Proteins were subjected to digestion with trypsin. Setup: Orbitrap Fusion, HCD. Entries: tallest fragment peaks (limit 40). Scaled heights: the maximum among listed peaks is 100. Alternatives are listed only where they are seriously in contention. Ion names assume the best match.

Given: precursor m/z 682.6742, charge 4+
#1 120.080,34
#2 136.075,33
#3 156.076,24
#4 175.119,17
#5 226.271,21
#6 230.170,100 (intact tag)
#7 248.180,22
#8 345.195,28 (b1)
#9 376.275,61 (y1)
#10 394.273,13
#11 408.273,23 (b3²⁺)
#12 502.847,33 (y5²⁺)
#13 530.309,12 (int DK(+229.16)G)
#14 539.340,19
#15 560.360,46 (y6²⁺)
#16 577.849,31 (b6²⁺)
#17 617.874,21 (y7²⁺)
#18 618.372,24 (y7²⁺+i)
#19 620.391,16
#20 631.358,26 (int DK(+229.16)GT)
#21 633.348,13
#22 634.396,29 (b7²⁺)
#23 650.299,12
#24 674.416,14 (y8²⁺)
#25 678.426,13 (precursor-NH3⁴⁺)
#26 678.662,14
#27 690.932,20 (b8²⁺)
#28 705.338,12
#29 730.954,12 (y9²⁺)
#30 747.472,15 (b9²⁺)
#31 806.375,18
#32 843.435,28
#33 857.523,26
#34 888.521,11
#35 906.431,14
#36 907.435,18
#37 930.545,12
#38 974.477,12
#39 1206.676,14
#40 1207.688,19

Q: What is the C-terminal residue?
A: Lysine, written K.

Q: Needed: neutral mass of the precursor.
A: By the relation M = (m/z − 1.00728) × 4, M is 2726.668 Da.

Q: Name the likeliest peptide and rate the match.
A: (+229.16)-DLK(+229.16)PQNLLIDDK(+229.16)GTIK(+229.16) (prob. 99%)

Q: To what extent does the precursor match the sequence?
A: The m/z should be 682.6752 in theory, so the error is -1.5 ppm.